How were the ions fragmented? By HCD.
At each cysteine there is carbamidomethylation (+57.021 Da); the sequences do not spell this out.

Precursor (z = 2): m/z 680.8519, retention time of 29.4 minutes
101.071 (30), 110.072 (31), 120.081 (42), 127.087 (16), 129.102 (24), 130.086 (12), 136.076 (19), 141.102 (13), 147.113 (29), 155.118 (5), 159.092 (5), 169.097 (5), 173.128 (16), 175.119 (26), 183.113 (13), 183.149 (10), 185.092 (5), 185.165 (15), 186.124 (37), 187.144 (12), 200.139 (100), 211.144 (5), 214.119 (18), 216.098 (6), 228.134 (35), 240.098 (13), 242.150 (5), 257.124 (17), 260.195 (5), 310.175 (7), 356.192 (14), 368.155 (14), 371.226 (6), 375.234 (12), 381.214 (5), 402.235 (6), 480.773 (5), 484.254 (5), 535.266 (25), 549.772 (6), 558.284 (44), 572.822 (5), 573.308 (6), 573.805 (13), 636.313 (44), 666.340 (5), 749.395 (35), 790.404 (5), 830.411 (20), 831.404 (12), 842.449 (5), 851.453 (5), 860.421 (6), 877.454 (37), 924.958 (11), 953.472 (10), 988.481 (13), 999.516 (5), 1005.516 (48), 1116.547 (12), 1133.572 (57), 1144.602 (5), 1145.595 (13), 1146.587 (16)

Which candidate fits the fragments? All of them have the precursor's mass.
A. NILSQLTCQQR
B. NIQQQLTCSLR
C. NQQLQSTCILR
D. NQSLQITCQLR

NIQQQLTCSLR, listed as B.

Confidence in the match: almost certain
Marked peaks: 101.07 immonium Q; 175.12 y1; 200.14 a2; 228.13 b2; 242.15 IQ internal; 257.12 QQ internal; 356.19 b3; 375.23 y3; 484.25 b4; 535.27 y4; 558.28 y9-H2O^2; 636.31 y5; 749.40 y6; 860.42 y7-NH3; 877.45 y7; 988.48 y8-NH3; 1005.52 y8; 1116.55 y9-NH3; 1133.57 y9